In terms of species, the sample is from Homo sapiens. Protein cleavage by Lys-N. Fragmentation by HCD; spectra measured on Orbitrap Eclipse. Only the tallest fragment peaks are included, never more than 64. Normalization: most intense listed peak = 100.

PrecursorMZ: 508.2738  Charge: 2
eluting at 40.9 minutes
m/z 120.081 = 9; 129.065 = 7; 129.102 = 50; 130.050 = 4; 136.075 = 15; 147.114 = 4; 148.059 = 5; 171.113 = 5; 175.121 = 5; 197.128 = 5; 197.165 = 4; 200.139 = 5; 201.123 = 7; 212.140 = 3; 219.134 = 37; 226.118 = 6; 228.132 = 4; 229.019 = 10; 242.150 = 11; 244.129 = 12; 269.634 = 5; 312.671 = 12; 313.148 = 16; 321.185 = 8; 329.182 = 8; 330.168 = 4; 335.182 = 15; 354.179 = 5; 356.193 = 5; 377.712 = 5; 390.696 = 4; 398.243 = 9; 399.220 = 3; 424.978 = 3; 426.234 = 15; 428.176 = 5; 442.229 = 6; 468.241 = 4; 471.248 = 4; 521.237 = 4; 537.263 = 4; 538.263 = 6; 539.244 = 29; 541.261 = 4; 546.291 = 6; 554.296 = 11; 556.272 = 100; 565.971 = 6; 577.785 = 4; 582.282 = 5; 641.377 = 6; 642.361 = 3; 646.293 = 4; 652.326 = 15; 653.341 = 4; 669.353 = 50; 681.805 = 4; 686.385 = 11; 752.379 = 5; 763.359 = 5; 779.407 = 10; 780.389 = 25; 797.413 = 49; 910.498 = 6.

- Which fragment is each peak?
  - 219.134: y2
- 244.129: b2
- 442.229: b4
- 556.272: b5
- 669.353: b6
- 335.182: b6^2
- 797.413: b7
- 910.498: b8
- 201.123: y2-H2O
- 329.182: y3-H2O
- 330.168: y3-NH3
- 226.118: b2-H2O
- 538.263: b5-H2O
- 539.244: b5-NH3
- 269.634: b5-H2O^2
- 652.326: b6-NH3
- 779.407: b7-H2O
- 780.389: b7-NH3
- 390.696: b7-NH3^2
- 200.139: internal NI-CO
- 228.132: internal NI
- 242.150: internal IQ
- 313.148: internal PTN
- 356.193: internal NIQ
- 426.234: internal PTNI
- 428.176: internal DPTN
- 554.296: internal PTNIQ

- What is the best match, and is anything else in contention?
  * KDPTNIQLS (0.99)

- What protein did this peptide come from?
  Isoform 2 of Spectrin alpha chain, non-erythrocytic 1 (SPTAN1, Q13813-2), residues 1580 to 1588.

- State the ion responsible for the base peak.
  m/z 556.272 = b5; the first 5 residues (KDPTN), charge 1+.

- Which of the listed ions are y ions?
  y2.

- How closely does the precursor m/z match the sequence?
  By calculation the m/z is 508.2746, which means an error of -1.5 ppm.